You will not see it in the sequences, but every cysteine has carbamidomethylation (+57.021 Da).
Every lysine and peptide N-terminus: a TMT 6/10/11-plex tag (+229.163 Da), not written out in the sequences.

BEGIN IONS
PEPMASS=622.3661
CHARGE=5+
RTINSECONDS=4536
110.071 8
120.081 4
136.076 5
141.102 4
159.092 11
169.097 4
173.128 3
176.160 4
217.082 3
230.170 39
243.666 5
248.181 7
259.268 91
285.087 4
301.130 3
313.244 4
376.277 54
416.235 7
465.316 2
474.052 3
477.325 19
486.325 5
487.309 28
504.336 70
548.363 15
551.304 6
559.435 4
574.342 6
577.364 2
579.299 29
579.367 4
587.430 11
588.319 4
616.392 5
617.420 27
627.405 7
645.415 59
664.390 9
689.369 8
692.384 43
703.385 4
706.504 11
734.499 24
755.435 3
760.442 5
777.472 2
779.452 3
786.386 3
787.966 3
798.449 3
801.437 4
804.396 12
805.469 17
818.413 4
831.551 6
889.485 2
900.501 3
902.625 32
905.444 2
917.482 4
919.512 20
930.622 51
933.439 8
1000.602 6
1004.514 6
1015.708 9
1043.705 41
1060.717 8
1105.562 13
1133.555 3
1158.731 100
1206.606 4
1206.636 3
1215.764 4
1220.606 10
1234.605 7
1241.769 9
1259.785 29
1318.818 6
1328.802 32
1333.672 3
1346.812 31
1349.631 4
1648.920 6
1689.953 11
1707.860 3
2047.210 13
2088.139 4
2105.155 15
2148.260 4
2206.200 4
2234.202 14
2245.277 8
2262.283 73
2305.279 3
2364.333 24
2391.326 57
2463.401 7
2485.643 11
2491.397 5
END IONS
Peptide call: KFPVLN(+0.98)TSIDDKTDEVIQK
Conf.: very high, 99%
Lower-ranked matches: none
Molecular formula: C129[13C]16H239N27[15N]4O42
Backbone bonds with an ion: 16 of 18
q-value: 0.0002
Species: Bacillus subtilis
Stretches of unproven order: D14-V16
Explained peaks: b6 at 1158.731, y2 at 504.336, y1 at 376.277, b4 at 930.622, b5 at 1043.705, tag ion at 230.170, a4 at 902.625, b8-H2O at 1328.802, b8 at 1346.812, b7 at 1259.785, y2-NH3 at 487.309, y3 at 617.420, b2 at 734.499, b12 at 2047.210, b1 at 587.430, b11 at 1689.953, a2 at 706.504, a5 at 1015.708, b7-H2O at 1241.769, internal DDKT at 689.369, b14-H2O at 2245.277, a16 at 2463.401, y10 at 1648.920, a8 at 1318.818, b3 at 831.551, internal DKT at 574.342, y2-H2O at 486.325, b16 at 2491.397, b13 at 2148.260, a1 at 559.435, internal DDK at 588.319, internal KTDE at 703.385, imm F at 120.081, b10^2 at 787.966, internal N(+0.98)T at 217.082, b10-NH3^2 at 779.452

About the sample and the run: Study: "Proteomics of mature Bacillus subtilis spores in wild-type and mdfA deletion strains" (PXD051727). Sample organism: Bacillus subtilis PY79. Recorded for this sample: strain: PY79; material: mature spores; extract: high pH reversed-phase peptide fraction; fraction: 5. Digestion protease: trypsin. Instrument of acquisition: Orbitrap Fusion.